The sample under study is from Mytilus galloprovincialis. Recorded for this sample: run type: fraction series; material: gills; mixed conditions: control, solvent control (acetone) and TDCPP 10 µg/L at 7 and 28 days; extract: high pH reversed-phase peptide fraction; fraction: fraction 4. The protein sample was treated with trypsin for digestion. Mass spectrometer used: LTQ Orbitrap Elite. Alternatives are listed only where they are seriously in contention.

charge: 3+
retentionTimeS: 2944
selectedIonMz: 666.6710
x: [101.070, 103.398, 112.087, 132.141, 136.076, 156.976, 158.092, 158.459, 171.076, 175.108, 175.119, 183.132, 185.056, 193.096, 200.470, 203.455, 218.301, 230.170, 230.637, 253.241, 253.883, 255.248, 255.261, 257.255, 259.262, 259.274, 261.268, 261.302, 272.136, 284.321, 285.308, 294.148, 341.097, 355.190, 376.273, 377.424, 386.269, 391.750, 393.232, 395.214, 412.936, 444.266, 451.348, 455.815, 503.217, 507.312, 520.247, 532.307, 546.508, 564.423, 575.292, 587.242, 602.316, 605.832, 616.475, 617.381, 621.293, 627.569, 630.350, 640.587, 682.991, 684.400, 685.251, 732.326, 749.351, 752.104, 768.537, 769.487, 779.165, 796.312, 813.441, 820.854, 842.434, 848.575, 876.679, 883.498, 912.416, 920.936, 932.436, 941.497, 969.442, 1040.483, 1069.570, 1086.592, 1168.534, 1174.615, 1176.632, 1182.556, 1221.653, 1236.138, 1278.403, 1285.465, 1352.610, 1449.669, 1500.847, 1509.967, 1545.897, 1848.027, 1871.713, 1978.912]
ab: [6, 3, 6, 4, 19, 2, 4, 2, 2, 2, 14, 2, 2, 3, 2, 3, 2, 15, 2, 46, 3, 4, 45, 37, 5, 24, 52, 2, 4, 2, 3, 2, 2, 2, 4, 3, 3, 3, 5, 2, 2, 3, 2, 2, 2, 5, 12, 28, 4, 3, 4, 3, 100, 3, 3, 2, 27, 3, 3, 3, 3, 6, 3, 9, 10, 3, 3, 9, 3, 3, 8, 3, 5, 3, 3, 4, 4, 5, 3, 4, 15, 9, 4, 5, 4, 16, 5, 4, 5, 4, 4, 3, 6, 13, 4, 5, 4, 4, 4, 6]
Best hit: (+229.16)-YRPPSQAGYQTSGSNR (secure, 99%)
Modified residues: a TMT 6/10/11-plex tag on the N-terminus
Error: -0.3 ppm
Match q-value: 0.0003
Species: Mytilus galloprovincialis
Precursor neutral mass: 1996.991 Da
What each peak is: 101.07 = Q immonium, 112.09 = R-NH3 immonium, 136.08 = Y immonium, 158.09 = y1-NH3, 175.12 = y1, 230.17 = whole tag, 272.14 = y2-NH3, 393.23 = b1, 503.22 = y5-NH3, 520.25 = y5, 532.31 = b2-NH3, 621.29 = y6, 732.33 = y7-NH3, 749.35 = y7, 813.44 = b5-NH3, 912.42 = y8, 941.50 = b6-NH3, 969.44 = y9, 1040.48 = y10, 1069.57 = b8-NH3, 1086.59 = b8, 1168.53 = y11, 1352.61 = y13, 1449.67 = y14